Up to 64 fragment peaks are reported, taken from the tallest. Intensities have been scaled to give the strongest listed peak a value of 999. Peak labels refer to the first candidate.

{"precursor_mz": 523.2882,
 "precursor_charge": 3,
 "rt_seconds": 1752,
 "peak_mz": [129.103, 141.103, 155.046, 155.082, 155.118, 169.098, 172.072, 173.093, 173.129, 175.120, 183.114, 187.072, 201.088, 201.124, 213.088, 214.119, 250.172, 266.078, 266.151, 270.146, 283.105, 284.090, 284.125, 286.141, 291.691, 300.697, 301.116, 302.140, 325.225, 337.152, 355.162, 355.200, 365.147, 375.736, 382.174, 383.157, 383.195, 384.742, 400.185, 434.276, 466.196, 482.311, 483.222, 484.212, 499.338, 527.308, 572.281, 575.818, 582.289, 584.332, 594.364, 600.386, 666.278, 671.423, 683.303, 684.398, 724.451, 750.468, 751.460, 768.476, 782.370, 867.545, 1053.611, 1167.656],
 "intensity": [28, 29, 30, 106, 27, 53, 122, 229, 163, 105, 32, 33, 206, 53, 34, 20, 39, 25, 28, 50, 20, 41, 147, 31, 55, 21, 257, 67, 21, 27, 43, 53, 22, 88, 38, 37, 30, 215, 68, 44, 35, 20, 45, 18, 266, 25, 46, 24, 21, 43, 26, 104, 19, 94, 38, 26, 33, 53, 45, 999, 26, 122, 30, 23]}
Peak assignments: y1 = 175.12, y4 = 499.34, y4^2 = 250.17, y5 = 600.39, y5^2 = 300.70, y6 = 671.42, y7 = 768.48, y7^2 = 384.74, y8 = 867.55, y8^2 = 434.28, y10 = 1053.61, y10^2 = 527.31, y11 = 1167.66, y11^2 = 584.33, b2 = 201.09, b3 = 302.14, y4-17 = 482.31, y5-18^2 = 291.69, y7-18 = 750.47, y7-18^2 = 375.74, y11-17^2 = 575.82, b3-18 = 284.13, b4-18 = 383.20, b7-18 = 683.30, b8-18 = 782.37, a2 = 173.09, PA-28 internal = 141.10, PA internal = 169.10, NG internal = 172.07, TV-28 internal = 173.13, TV-18 internal = 183.11, GE internal = 187.07, TV internal = 201.12, VN internal = 214.12, PAT internal = 270.15, NGE-18 internal = 283.11, GEV internal = 286.14, NGE internal = 301.12, PVK internal = 325.23, VNGE internal = 400.19, PATPVK internal = 594.36
Hits:
1) AETVNGEVPATPVKR (confident)
Chemical formula: C67H114N20O23; Precursor mass error: +3.9 ppm; Intensity explained: 83%; Backbone bonds with an ion: 10 of 14; Protein: RELT-like protein 1 (RELL1, Q8IUW5); Location: 251-265; Protein's organism: Homo sapiens; Precursor neutral mass: 1566.843 Da

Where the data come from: The sample material stems from Homo sapiens. Fragmentation | HCD.